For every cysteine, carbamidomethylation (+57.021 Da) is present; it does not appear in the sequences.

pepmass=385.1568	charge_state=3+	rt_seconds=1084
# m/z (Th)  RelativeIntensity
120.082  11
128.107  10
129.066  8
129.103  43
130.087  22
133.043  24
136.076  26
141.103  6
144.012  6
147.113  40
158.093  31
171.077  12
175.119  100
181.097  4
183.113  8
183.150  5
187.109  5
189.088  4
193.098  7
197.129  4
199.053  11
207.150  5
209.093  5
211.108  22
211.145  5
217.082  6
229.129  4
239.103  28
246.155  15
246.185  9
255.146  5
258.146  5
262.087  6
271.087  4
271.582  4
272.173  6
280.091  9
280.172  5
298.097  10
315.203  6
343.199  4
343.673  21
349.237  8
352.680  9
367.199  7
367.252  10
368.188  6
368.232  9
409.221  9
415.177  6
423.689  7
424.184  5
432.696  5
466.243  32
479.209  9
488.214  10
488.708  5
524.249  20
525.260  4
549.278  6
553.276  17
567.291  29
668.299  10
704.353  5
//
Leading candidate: CECHTGYAR
Est. probability: 0.99
Modifications: only the fixed ones
Chemical formula: C45H68N16O16S2
Theoretical neutral mass: 1152.4441 Da
Share of listed intensity explained: 45%
Backbone bonds with an ion: 7 of 8
Observed mass: 1152.449 Da
Fragment ions: y1 175.12 | y4 466.24 | y1-NH3 158.09 | y5 567.29 | imm(Y) 136.08 | a1 133.04 | y6-H2O²⁺ 343.67 | y2 246.16 | CH internal 298.10 | y8-H2O²⁺ 488.21 | y6²⁺ 352.68 | y3 409.22 | y7-H2O²⁺ 423.69 | y5-H2O 549.28 | a2 262.09 | y8-NH3²⁺ 488.71 | y7²⁺ 432.70 | y7-NH3²⁺ 424.18 | y6 704.35 | y2-NH3 229.13

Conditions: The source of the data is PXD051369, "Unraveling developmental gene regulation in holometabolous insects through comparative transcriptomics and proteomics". Taxon: Bombyx mori. Sample details: material: whole animal; time: pupa, day 3 post-pupation; stage: pupa. The proteins had been digested by trypsin. Acquired on Orbitrap Exploris 480 with HCD.